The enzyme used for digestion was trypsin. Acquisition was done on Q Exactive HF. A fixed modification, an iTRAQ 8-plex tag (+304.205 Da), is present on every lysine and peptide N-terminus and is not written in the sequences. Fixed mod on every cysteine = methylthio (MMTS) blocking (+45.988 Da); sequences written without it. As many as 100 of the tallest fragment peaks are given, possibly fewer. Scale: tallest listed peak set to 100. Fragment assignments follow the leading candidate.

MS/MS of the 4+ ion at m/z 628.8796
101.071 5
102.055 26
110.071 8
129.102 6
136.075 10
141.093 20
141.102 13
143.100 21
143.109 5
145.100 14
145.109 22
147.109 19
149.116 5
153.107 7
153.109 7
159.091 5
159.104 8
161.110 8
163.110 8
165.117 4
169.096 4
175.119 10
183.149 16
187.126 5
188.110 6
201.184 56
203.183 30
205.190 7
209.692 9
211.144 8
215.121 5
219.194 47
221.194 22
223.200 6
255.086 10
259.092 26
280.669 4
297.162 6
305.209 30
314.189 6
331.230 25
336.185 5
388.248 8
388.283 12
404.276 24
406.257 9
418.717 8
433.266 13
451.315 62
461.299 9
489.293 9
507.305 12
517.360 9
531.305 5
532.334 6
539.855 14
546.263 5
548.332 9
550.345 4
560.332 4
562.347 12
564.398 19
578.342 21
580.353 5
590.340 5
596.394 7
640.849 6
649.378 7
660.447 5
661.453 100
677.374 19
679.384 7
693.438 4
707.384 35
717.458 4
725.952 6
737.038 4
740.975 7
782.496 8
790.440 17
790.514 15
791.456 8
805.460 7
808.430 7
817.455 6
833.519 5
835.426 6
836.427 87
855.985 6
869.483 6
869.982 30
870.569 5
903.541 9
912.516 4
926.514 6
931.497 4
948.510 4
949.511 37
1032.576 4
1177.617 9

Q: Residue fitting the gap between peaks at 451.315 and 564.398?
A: Here the gap is 113.083, a match for leucine or isoleucine (L/I) with its residue mass of 113.084.

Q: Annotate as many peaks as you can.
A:
y(1) +K 451.315
y(2) +L 564.398
y(3) +P 661.453
y(3)^2 331.230
y(7)^2 725.952
y(8)^2 +L 782.496
b(1) +T 406.257
b(2) +T 507.305
b(3) +A 578.342
b(4) +E 707.384
b(5) +E 836.427
b(6) +L 949.511
b(8) +LD 1177.617
b(9)^2 +K 805.460
b(10)^2 +E 869.982
b(2)-H2O 489.293
b(3)-H2O 560.332
b(6)-H2O 931.497
a(3) 550.345
a(4) 679.384
a(5) 808.430
internal-DKE 677.374
imm E 102.055
whole tag 305.209

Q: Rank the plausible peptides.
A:
#1 TTAEELLDKELPLK, probability 0.99

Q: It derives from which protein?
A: Small ribosomal subunit protein bS1c (CFC21_057768, A0A9R1GMN6), residues 212 to 225 (shared; other genes: 3).

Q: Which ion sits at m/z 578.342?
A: m/z 578.342 is b(3): the first 3 residues (TTA), charge 1+.

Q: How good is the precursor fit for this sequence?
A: By calculation the m/z is 628.8805, which means an error of -1.4 ppm.